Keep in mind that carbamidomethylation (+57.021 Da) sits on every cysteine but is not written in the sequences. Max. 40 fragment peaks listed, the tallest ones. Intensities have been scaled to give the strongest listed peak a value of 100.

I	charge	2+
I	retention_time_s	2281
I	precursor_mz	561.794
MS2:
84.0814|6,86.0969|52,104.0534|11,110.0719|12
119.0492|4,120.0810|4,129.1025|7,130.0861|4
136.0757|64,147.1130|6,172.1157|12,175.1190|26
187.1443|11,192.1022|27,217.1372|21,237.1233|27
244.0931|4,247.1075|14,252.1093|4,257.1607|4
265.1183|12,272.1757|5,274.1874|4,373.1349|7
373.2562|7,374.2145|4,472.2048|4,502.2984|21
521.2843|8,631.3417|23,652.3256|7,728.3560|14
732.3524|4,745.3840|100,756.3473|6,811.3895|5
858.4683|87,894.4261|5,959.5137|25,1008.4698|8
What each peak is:
ion	m/z
y1	175.1190
y2	274.1874
y3	373.2562
y4	502.2984
y5	631.3417
y6	745.3840
y7	858.4683
y8	959.5137
b2	265.1183
y2-NH3	257.1607
y6-NH3	728.3560
b2-H2O	247.1075
a2	237.1233
internal-NE	244.0931
internal-NEE	373.1349
internal-NEEV	472.2048
immonium L/I	86.0969
immonium Y	136.0757
Top candidate: YTINEEVVR
Confidence: firm
PTMs: none | Formula: C49H79N13O17 | Calculated monoisotopic mass: 1121.5717 Da | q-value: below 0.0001 | Source protein: YicC family protein (FUT82_03160, A0A0B7GYT1) | Position in protein: 213-221 | Residues whose order the peaks leave open: none

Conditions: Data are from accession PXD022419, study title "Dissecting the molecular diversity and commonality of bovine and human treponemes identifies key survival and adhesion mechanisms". Recorded for this sample: organism: Treponema phagedenis; material: cell pellet. The peptides result from digestion with trypsin. Instrument for these spectra: Q Exactive.